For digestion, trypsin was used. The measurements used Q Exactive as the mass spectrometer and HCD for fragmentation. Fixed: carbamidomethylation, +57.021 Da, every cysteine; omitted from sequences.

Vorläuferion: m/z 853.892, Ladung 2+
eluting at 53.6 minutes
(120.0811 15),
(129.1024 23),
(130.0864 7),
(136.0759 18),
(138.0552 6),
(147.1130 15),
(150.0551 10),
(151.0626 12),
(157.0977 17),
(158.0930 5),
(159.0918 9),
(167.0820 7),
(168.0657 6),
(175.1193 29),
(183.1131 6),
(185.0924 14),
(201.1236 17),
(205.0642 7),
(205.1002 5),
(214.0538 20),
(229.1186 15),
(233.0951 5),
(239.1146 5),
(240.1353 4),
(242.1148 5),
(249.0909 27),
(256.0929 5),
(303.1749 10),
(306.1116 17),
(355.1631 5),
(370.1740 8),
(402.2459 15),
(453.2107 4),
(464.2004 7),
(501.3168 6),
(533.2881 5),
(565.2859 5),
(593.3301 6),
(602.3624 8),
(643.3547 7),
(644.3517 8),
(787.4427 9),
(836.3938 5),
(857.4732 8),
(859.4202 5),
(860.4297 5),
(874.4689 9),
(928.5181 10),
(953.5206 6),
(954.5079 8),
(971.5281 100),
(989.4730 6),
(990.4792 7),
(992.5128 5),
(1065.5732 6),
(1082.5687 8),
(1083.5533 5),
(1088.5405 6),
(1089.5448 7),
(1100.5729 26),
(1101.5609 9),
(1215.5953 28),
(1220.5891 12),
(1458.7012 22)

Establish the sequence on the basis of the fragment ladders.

The precursor has m/z 853.892 and charge 2+, which gives a neutral mass of 1705.769 Da.

Reading from the C-terminal end, the y series starts at water plus a proton (19.018):
y1 175.1193: +156.1015 = R
y2 303.1749: +128.0556 = Q
y3 402.2459: +99.0710 = V
y4 501.3168: +99.0709 = V
y5 602.3624: +101.0456 = T
y7 787.4427: +185.0803 = maybe A + N, or G + Q; order not shown
y8 874.4689: +87.0262 = S
y9 971.5281: +97.0592 = P
y10 1100.5729: +129.0448 = E
y11 1215.5953: +115.0224 = D
y13 1458.7012: +243.1059 = maybe D + K, or G + W; order not shown
Beyond the last y ion, up to the whole peptide (MH+): 248.08 = maybe M(+15.99) + T; order not shown

Starting from a proton (1.007), the b series reads from the N-terminus:
b2 249.0909: +248.0836 = maybe M(+15.99) + T; order not shown
b3 306.1116: +57.0207 = G

Across the two ladders, b 306.1116 to the complement of y 1215.5953: 186.08 = W

That gives {248.0836}GWDEPS{185.0803}TVVQR; these steps do not settle the rest.

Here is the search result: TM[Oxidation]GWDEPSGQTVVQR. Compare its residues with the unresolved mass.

248.0836: TM[Oxidation], 248.083 by calculation
185.0803: GQ, 185.080 by calculation
Whole peptide: calculated 1705.773 Da, measured 1705.769.

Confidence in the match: very high, 99%
Peaks accounted for: {"175.1193": "y1", "303.1749": "y2", "402.2459": "y3", "501.3168": "y4", "602.3624": "y5", "787.4427": "y7", "874.4689": "y8", "971.5281": "y9", "1100.5729": "y10", "1215.5953": "y11", "1458.7012": "y13", "249.0909": "b2", "306.1116": "b3", "158.0930": "y1-17", "953.5206": "y9-18", "954.5079": "y9-17", "1082.5687": "y10-18", "1083.5533": "y10-17", "185.0924": "b2-64", "242.1148": "b3-64", "183.1131": "internal-TV-18", "201.1236": "internal-TV", "205.0642": "internal-M[Oxidation]G", "370.1740": "internal-PSGQ", "159.0918": "imm. W"}